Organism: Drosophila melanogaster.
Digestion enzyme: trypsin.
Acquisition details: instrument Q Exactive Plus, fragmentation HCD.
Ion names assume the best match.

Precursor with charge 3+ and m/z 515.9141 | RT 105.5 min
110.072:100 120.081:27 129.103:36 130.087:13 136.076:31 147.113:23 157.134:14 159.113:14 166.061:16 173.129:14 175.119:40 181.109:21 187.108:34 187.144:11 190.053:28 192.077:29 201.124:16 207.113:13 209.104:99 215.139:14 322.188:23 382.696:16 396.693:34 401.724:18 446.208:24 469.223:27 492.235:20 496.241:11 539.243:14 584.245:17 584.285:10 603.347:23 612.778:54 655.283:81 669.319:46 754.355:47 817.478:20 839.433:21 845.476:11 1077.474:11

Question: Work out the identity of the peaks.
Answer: y1 (175.119), y3 (469.223), y4 (584.245), y5 (655.283), y6 (754.355), y7(2+) (446.208), y9 (1077.474), y9(2+) (539.243), y10(2+) (612.778), y11(2+) (669.319), y12(3+) (492.235), b2 (209.104), b3 (322.188), b7(2+) (396.693), a2 (181.109), immonium H (110.072), immonium F (120.081), immonium Y (136.076)

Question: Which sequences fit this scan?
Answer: AHIFGQ[+0.9840]HVADYMR (confidence 98%)